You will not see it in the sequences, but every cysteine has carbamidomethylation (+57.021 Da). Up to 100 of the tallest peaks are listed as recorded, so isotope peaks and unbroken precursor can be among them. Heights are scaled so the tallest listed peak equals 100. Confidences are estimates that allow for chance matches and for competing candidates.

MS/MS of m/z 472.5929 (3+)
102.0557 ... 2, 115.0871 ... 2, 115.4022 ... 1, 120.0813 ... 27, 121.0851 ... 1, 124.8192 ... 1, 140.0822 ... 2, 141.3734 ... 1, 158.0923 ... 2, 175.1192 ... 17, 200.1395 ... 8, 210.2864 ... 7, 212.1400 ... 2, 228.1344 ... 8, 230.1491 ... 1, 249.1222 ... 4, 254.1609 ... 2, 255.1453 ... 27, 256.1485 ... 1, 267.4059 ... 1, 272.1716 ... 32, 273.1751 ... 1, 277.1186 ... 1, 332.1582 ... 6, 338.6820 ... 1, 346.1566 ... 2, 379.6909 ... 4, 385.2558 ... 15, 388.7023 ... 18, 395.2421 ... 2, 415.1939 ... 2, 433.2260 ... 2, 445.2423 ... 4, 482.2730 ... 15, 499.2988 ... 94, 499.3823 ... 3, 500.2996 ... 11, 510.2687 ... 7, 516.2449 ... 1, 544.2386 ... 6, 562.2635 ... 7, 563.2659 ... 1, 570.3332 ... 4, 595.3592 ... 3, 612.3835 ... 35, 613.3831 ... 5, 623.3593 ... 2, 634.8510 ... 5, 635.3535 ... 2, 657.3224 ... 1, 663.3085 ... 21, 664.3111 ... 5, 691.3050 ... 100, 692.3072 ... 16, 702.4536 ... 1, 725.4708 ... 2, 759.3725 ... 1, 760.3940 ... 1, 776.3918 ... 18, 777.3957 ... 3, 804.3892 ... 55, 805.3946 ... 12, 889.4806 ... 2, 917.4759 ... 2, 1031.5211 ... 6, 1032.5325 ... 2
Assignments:
175.1192	y1 +R
272.1716	y2 +P
385.2558	y3 +I
499.2988	y4 +N
612.3835	y5 +I
725.4708	y6 +I
570.3332	y9^2 +REE
634.8510	y10^2 +E
277.1186	b2 +FE
562.2635	b4 +RE
691.3050	b5 +E
346.1566	b5^2
804.3892	b6 +I
917.4759	b7 +I
1031.5211	b8 +N
158.0923	y1-NH3
254.1609	y2-H2O
255.1453	y2-NH3
482.2730	y4-NH3
595.3592	y5-NH3
249.1222	a2
663.3085	a5
776.3918	a6
889.4806	a7
200.1395	int IN-CO
228.1344	int IN
415.1939	int ERE
544.2386	int EREE
102.0557	imm E
120.0813	imm F
121.0851	imm F 13C
256.1485	y2-NH3 13C
273.1751	y2 13C
500.2996	y4 13C
563.2659	b4 13C
613.3831	y5 13C
635.3535	y10^2 13C
664.3111	a5 13C
692.3072	b5 13C
777.3957	a6 13C
805.3946	b6 13C
1032.5325	b8 13C
Candidate sequences:
* FEREEIINIPR, 0.99
Error: +0.0 ppm
Neutral mass: 1414.757 Da
Order not shown by the fragments: R3-E4

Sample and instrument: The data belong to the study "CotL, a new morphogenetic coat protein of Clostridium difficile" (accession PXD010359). The sample under study is from Clostridioides difficile 630. Digestion was done with trypsin. Fragmentation was carried out by HCD, with Q Exactive HF as the instrument.